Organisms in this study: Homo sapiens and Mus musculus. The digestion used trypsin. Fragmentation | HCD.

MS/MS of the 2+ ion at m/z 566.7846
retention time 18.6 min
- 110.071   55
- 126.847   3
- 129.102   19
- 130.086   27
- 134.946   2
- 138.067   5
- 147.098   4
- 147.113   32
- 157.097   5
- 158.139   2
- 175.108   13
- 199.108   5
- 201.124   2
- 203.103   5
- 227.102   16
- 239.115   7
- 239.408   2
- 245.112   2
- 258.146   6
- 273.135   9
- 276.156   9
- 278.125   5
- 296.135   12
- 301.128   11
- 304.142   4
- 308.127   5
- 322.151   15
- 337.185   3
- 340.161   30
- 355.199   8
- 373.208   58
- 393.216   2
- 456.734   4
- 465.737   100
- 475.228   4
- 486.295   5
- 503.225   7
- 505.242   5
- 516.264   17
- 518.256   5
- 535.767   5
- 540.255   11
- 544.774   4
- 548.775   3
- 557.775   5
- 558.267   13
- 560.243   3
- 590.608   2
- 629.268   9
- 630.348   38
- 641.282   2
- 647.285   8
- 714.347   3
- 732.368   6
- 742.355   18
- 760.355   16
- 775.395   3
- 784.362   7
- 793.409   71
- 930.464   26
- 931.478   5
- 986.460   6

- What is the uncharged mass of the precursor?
  Applying (m/z − 1.00728) × 2 yields 1131.555 Da.

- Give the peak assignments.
  465.737 (y(8)++); 793.409 (y(7)); 373.208 (y(3)); 110.071 (Imm-H); 630.348 (y(6)); 147.113 (y(1)); 340.161 (b(3)); 130.086 (y(1)-NH3); 930.464 (y(8)); 129.102 (y(1)-H2O); 742.355 (b(7)-H2O); 516.264 (y(9)++); 760.355 (b(7)); 227.102 (int PQ[Deamidated]); 322.151 (b(3)-H2O); 558.267 (precursor-NH3++); 175.108 (a(2)); 301.128 (int HY); 276.156 (y(2)); 273.135 (int HY-CO); 629.268 (b(6)-H2O); 355.199 (y(3)-H2O); 647.285 (b(6)); 503.225 (b(4)); 239.115 (int TH); 258.146 (y(2)-H2O); 986.460 (b(9)); 732.368 (a(7)); 203.103 (b(2)); 199.108 (int PQ[Deamidated]-CO); 486.295 (y(4)); 557.775 (precursor-H2O++); 456.734 (y(8)-H2O++); 475.228 (a(4)); 560.243 (b(5)); 775.395 (y(7)-H2O); 201.124 (int SL)

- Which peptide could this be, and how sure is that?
  TTHYGSLPQ[Deamidated]K
Confidence in the match: secure

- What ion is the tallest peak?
  That's y(8)++ at m/z 465.737, in other words the last 8 residues (HYGSLPQK), charge 2+.

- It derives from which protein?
  Myelin basic protein (Mbp, P04370, Mus musculus), residues 196 to 205.

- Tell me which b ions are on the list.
  b2, b3, b4, b5, b6, b7 and b9.

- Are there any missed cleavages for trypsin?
  No.